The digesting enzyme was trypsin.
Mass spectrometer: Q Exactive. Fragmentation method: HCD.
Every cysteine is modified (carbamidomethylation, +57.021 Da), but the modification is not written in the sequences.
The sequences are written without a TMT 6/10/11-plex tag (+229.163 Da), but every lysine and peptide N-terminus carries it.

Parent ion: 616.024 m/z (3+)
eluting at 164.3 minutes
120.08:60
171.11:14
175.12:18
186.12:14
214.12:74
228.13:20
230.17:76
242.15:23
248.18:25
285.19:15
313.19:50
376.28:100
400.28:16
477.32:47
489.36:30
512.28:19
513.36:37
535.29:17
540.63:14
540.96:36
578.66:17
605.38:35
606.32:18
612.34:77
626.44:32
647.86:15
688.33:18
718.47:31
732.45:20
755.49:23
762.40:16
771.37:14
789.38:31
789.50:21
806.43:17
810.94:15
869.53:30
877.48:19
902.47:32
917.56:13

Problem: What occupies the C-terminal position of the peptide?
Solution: Lysine (K).

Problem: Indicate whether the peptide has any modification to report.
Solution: Modified: yes (deamidation on N3).

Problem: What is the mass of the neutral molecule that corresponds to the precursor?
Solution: With 1.00728 as the proton mass, (m/z − 1.00728) × 3 = 1845.050 Da.

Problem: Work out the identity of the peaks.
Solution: 376.28 -> y1 +K | 489.36 -> y2 +L | 732.45 -> y4 +NE | 688.33 -> b4 | 789.38 -> b5 +T | 902.47 -> b6 +L | 771.37 -> b5-18 | 230.17 -> tag ion

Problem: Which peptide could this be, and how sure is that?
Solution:
* EVN(deam)DTLLVNELK [95%]